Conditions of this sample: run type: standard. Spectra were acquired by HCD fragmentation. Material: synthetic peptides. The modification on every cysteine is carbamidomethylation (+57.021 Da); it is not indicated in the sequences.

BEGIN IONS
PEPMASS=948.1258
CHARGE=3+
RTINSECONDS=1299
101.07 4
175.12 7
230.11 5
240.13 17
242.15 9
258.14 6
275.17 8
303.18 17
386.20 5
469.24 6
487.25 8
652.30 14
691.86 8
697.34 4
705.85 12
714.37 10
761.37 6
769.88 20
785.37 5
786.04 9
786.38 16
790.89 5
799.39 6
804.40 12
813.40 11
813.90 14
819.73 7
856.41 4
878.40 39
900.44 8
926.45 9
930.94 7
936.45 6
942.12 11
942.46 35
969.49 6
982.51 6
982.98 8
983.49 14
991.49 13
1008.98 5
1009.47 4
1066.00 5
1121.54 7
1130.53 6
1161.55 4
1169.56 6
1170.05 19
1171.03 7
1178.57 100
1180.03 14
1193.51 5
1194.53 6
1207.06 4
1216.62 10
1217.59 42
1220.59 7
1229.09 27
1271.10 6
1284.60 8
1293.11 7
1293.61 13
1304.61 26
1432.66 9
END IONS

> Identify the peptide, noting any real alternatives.
GSLQTPQNRPHGHQSPELPEGYEQR
Match confidence: high, 99%

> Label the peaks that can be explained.
- imm Q, 101.07
- y1, 175.12
- QT internal, 230.11
- b3-H2O, 240.13
- LQ internal, 242.15
- b3, 258.14
- y2, 303.18
- b4, 386.20
- b5-H2O, 469.24
- b5, 487.25
- y5, 652.30
- b13-NH3++, 697.34
- b13++, 705.85
- b14-NH3++, 761.37
- b14++, 769.88
- y13++, 785.37
- b15-H2O++, 804.40
- b15++, 813.40
- y14++, 813.90
- y7, 878.40
- b17++, 926.45
- y16++, 930.94
- precursor-H2O+++, 942.12
- precursor-NH3+++, 942.46
- b9, 982.51
- b18++, 982.98
- b18++ 13C, 983.49
- y8, 991.49
- y17++, 1008.98
- y18++, 1066.00
- y19-NH3++, 1121.54
- y20-H2O++, 1169.56
- y20-NH3++, 1170.05
- y20++, 1178.57
- b11, 1216.62
- y10, 1217.59
- y21-NH3++, 1220.59
- y21++, 1229.09
- y22-NH3++, 1284.60
- y22++, 1293.11
- y22++ 13C, 1293.61
- y11, 1304.61
- y12, 1432.66

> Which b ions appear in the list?
b3, b4, b5, b9, b11, b13, b14, b15, b17 and b18.

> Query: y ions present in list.
y1, y2, y5, y7, y8, y10, y11, y12, y13, y14, y16, y17, y18, y20, y21 and y22.

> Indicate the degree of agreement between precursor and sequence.
The deviation from the calculated m/z of 948.1254 is +0.5 ppm.